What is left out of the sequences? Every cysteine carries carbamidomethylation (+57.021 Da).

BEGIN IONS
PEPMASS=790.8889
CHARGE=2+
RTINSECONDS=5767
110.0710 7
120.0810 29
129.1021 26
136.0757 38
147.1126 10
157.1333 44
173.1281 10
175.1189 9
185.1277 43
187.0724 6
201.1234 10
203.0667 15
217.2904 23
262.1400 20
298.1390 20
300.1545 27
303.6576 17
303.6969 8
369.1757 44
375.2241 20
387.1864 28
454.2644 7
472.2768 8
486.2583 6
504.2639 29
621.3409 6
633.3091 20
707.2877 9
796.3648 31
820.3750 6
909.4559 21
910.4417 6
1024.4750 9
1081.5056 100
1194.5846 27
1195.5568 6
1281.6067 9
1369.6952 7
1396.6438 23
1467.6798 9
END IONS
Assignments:
y1 +K 147.11
y2 +D 262.14
y3 +L 375.22
y4 +E 504.26
y5 +E 633.31
y6 +Y 796.36
y7 +I 909.46
y8 +D 1024.48
y9 +G 1081.51
y10 +I 1194.58
y11 +S 1281.61
y12 +D 1396.64
y13 +A 1467.68
b2 +LA 185.13
b3 +D 300.15
b4 +S 387.19
y1-18 129.10
y4-18 486.26
b4-18 369.18
a2 157.13
internal SI-28 173.13
internal AD 187.07
internal SI 201.12
internal DS 203.07
imm(Y) 136.08
Sequence: LADSIGDIYEELDK 99%
Mods: none | Elemental formula: C69H109N15O27 | Theoretical neutral mass: 1579.7617 Da | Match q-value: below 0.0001 | From protein: 3'-5' exoribonuclease YhaM family protein (IGS65_006085, A0AAX1K0H1) | Position in protein: 168-181 | Order not shown by the fragments: none

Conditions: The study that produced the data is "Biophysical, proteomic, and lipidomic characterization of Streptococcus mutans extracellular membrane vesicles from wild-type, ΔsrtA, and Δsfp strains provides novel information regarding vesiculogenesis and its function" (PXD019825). The sample originates from Streptococcus mutans serotype C. Recorded for this sample: material: cytoplasmic membrane; medium: Terleckyj defined medium; genotype: wild type. Digestion protease: trypsin. Instrument of acquisition: Q Exactive HF.